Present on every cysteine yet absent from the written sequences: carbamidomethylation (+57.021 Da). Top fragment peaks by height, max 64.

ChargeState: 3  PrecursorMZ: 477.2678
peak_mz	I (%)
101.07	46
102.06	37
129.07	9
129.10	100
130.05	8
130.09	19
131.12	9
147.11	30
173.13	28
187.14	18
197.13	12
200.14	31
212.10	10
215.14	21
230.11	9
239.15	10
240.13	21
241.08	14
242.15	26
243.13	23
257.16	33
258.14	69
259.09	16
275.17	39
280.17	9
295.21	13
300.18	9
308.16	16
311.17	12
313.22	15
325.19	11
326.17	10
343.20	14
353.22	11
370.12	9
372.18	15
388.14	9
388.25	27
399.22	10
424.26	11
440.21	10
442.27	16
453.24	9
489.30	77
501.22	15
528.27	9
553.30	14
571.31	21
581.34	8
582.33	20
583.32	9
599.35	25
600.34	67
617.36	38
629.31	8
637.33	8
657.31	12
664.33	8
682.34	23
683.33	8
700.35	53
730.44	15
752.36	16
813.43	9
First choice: AKIEEELQTLQK
P(correct): 0.99
Also possible: none in contention
Chemical formula: C62H108N16O22
Intensity explained: 79%
Backbone bonds with an ion: 10 of 11
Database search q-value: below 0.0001
Protein: Tropomyosin (DPMN_114642, A0A9D4QRY0)
Precursor neutral mass: 1428.782 Da
Order not fixed by the main ion series: A1-K2
Assignments:
129.10  y1-H2O
489.30  y4
258.14  y2-NH3
600.34  y5-NH3
700.35  b6
101.07  imm(Q)
275.17  y2
617.36  y5
102.06  imm(E)
257.16  y2-H2O
200.14  b2
147.11  y1
388.25  y3
242.15  internal LQ
599.35  y5-H2O
682.34  b6-H2O
243.13  internal IE
571.31  b5
215.14  internal TL
130.09  y1-NH3
187.14  internal TL-CO
442.27  b4
259.09  internal EE
372.18  internal IEE
501.22  internal IEEE
313.22  b3
730.44  y6
343.20  internal LQT
241.08  internal EE-H2O
553.30  b5-H2O
295.21  b3-H2O
197.13  internal TL-H2O
424.26  b4-H2O
325.19  internal LQT-H2O
212.10  internal QT-H2O
300.18  y5-H2O++
370.12  internal EEE-H2O
388.14  internal EEE
230.11  internal QT
813.43  b7

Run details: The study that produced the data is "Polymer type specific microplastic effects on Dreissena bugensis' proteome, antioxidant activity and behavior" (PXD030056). organism=Dreissena rostriformis bugensis. The sample: material: digestive gland. The digesting enzyme was trypsin. Instrument | Q Exactive HF-X.